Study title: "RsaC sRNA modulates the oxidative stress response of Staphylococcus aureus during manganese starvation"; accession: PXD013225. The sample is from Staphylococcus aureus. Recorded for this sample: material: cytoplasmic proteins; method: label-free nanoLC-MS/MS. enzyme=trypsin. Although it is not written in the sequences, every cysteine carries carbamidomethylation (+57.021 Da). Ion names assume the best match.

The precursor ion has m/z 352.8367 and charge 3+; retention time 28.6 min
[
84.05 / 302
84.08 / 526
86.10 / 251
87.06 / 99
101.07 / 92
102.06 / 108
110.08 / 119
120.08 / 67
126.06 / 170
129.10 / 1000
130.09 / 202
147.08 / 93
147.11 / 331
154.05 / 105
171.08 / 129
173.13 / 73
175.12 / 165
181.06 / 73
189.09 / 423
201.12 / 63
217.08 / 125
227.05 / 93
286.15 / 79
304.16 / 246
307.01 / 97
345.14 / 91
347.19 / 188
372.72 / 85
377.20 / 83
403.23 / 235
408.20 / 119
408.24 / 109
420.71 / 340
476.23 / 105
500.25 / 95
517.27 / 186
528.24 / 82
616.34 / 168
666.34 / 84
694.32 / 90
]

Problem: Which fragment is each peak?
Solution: y1-18 = 129.10 | imm K-17 = 84.08 | a2 = 189.09 | y7^2 = 420.71 | y1 = 147.11 | imm E-18 = 84.05 | y1-17 = 130.09 | b2 = 217.08 | imm E = 102.06 | y8-18^2 = 476.23 | y6^2 = 377.20 | imm F = 120.08

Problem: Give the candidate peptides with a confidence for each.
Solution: SESSSRFEK (confidence 99%)

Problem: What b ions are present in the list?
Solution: b2.

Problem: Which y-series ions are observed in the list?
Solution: y1, y6 and y7.

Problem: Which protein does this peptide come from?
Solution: Phenylalanine--tRNA ligase beta subunit (pheT, Q9AGR3), residues 362 to 370 (not unique: other genes encoding it, 5).